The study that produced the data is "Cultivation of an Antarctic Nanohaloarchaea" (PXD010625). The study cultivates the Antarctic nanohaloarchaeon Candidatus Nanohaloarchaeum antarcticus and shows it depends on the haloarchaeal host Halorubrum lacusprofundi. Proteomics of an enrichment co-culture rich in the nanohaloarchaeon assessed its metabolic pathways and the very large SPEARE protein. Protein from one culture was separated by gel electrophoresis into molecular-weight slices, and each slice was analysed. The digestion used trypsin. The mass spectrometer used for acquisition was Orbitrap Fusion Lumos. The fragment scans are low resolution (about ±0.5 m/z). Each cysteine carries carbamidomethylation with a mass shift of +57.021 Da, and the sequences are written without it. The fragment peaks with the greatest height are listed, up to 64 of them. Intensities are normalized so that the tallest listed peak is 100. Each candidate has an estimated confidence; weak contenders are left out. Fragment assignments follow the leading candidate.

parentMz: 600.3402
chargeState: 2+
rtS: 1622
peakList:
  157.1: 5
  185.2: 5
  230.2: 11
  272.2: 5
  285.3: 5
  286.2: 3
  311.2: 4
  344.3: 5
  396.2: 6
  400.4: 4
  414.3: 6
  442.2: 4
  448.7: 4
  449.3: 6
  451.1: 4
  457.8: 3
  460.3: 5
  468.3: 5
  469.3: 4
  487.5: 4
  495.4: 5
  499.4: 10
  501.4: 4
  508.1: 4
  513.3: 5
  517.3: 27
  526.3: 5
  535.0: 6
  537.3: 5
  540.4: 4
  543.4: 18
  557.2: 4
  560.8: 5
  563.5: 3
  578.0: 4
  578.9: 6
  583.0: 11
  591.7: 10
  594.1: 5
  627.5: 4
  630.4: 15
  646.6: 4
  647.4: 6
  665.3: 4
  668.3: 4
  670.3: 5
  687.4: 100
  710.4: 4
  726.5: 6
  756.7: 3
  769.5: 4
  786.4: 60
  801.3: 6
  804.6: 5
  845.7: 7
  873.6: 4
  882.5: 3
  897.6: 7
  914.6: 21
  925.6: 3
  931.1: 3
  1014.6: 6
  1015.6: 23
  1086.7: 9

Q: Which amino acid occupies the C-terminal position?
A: Residue: arginine (R).

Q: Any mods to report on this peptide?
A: No modifications to list.

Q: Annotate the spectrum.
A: 272.2 -> y2 +PR, 460.3 -> y4 +TS, 517.3 -> y5 +G, 630.4 -> y6 +L, 687.4 -> y7 +G, 786.4 -> y8 +V, 914.6 -> y9 +Q, 1015.6 -> y10 +T, 1086.7 -> y11 +A, 185.2 -> b2 +LA, 286.2 -> b3 +T, 414.3 -> b4 +Q, 513.3 -> b5 +V, 442.2 -> y4-18, 670.3 -> y7-17, 769.5 -> y8-17, 897.6 -> y9-17, 499.4 -> y10-18^2, 396.2 -> b4-18, 495.4 -> b5-18, 591.7 -> p-18^2

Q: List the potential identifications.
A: LATQVGLGTSPR (99%)